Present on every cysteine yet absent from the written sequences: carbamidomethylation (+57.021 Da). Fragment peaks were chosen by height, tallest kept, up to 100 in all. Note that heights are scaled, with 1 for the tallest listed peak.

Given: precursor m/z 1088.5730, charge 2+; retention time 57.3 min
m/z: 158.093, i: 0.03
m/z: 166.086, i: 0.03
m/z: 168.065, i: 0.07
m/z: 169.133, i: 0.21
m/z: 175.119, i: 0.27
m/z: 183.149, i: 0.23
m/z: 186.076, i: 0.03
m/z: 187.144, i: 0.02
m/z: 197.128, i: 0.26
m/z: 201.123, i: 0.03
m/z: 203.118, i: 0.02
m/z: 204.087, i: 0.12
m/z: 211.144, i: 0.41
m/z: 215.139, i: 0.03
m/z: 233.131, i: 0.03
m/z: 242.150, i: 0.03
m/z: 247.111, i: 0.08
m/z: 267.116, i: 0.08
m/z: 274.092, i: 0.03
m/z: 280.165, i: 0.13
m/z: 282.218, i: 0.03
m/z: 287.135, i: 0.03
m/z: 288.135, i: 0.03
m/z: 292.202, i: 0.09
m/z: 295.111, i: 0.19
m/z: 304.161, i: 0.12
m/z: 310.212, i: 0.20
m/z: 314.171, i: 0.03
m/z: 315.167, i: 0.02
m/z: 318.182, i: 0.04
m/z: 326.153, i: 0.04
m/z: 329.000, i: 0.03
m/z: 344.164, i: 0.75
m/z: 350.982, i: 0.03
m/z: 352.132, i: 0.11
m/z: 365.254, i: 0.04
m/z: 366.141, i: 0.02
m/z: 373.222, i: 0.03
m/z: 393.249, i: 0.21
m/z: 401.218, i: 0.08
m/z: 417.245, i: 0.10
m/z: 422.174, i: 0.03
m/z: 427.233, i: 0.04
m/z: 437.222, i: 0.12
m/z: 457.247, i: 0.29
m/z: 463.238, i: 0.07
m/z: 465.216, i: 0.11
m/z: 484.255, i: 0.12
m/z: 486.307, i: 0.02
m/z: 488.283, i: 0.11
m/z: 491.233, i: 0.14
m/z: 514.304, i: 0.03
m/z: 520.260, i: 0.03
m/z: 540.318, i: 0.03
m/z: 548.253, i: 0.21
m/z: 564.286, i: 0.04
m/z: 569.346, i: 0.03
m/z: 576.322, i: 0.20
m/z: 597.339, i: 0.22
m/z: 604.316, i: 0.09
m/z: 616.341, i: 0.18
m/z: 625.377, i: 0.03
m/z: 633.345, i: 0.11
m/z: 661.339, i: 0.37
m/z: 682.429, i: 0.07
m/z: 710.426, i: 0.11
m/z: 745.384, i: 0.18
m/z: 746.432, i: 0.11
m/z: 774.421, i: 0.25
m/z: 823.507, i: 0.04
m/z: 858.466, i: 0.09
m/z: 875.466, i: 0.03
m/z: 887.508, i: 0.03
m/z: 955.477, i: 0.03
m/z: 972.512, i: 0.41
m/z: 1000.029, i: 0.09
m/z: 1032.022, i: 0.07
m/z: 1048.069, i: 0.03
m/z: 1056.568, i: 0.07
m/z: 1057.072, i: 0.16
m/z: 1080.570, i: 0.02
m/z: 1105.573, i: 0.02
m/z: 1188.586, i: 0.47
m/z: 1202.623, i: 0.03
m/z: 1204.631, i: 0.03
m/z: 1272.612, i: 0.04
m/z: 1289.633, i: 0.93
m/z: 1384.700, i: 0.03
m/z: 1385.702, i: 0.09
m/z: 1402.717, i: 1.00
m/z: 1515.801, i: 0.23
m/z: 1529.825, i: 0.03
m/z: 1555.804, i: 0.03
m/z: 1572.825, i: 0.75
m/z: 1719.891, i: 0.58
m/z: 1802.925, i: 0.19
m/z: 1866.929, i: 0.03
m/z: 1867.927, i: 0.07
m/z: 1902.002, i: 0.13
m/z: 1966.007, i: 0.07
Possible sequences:
#1 IPVM[Oxidation]FGILTTDNIEQAIER: near certain, 99%
Mods: oxidation on M4
Molecular formula: C96H158N24O31S
Monoisotopic mass: 2175.1246 Da
Precursor mass error: +3.2 ppm
Backbone bonds with an ion: 17 of 18
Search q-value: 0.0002
From protein: 6,7-dimethyl-8-ribityllumazine synthase (ribH, C7GB09)
Position in protein: 110-128
Order taken from the database: T10-D11
Ions assigned: 158.093 (y1-NH3), 169.133 (int PV-CO), 175.119 (y1), 183.149 (a2), 187.144 (int LT-CO), 197.128 (int PV), 211.144 (b2), 215.139 (int LT), 247.111 (int VM[Oxidation]), 267.116 (int M[Oxidation]F-CO), 282.218 (a3), 287.135 (y2-NH3), 292.202 (b3-H2O), 295.111 (int M[Oxidation]F), 304.161 (y2), 310.212 (b3), 314.171 (int AIE), 318.182 (int FGI), 344.164 (int PVM[Oxidation]), 352.132 (int M[Oxidation]FG), 393.249 (b4-CH4SO), 417.245 (y3), 457.247 (b4), 465.216 (int M[Oxidation]FGI), 488.283 (y4), 491.233 (int PVM[Oxidation]F), 540.318 (b5-CH4SO), 548.253 (int PVM[Oxidation]FG), 576.322 (a5), 597.339 (b6-CH4SO), 604.316 (b5), 616.341 (y5), 633.345 (a6), 661.339 (b6), 710.426 (b7-CH4SO), 745.384 (y6), 746.432 (a7), 774.421 (b7), 823.507 (b8-CH4SO), 858.466 (y7), 887.508 (b8), 955.477 (y8-NH3), 972.512 (y8), 1000.029 (y18-CH4SO++), 1032.022 (y18++), 1056.568 (parent-CH4SO++), 1057.072 (parent-CH4SO++ isotope), 1188.586 (y10), 1204.631 (b11), 1272.612 (y11-NH3), 1289.633 (y11), 1384.700 (y12-H2O), 1385.702 (y12-NH3), 1402.717 (y12), 1515.801 (y13), 1555.804 (y14-NH3), 1572.825 (y14), 1719.891 (y15), 1802.925 (y16-CH4SO), 1866.929 (y16), 1902.002 (y17-CH4SO), 1966.007 (y17)

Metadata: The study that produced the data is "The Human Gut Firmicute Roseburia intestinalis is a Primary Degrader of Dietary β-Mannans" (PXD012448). Sample origin: Roseburia intestinalis L1-82. The sample was digested using trypsin. Run on Q Exactive, fragmented with HCD.